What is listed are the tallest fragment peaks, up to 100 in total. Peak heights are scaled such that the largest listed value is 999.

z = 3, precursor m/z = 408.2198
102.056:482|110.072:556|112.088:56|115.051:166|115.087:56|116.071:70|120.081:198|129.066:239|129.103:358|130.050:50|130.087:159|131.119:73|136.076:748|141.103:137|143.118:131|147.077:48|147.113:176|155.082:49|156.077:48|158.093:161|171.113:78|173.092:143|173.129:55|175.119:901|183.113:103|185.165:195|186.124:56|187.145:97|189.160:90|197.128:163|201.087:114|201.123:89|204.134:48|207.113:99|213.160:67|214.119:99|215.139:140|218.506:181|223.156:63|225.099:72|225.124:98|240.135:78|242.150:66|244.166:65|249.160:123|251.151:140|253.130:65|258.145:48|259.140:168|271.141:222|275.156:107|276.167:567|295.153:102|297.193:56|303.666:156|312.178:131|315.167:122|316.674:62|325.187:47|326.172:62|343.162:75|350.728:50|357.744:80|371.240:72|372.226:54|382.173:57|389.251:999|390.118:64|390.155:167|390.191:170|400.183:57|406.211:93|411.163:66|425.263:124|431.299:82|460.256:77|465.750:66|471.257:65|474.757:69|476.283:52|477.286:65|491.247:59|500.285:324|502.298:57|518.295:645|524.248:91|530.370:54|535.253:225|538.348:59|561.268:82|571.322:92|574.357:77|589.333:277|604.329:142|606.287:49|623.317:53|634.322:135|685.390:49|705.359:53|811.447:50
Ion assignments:
175.119,y1
276.167,y2
389.251,y3
518.295,y4
589.333,y5
406.211,b2
535.253,b3
634.322,b4
705.359,b5
158.093,y1-NH3
259.140,y2-NH3
371.240,y3-H2O
372.226,y3-NH3
186.124,y3-H2O^2+
500.285,y4-H2O
571.322,y5-H2O
471.257,int. K[+114.0429]EV
102.056,imm(E)
112.088,imm(R-NH3)
136.076,imm(Y)
Peptide: YK[+114.0429]EVAELTR
P(correct): 99%
Mods: a diglycine remnant of ubiquitin on K2
Theoretical neutral mass: 1221.6354 Da
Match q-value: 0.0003
From protein: Spectrin beta chain, non-erythrocytic 1 (SPTBN1, Q01082)
Location: 831-839
Taxon: Homo sapiens
Precursor neutral mass: 1221.638 Da
Stretches of unproven order: Y1-K2

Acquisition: The sample was sourced from Homo sapiens. Digestion protease: trypsin. Fragmentation was carried out by HCD, with Q Exactive as the instrument.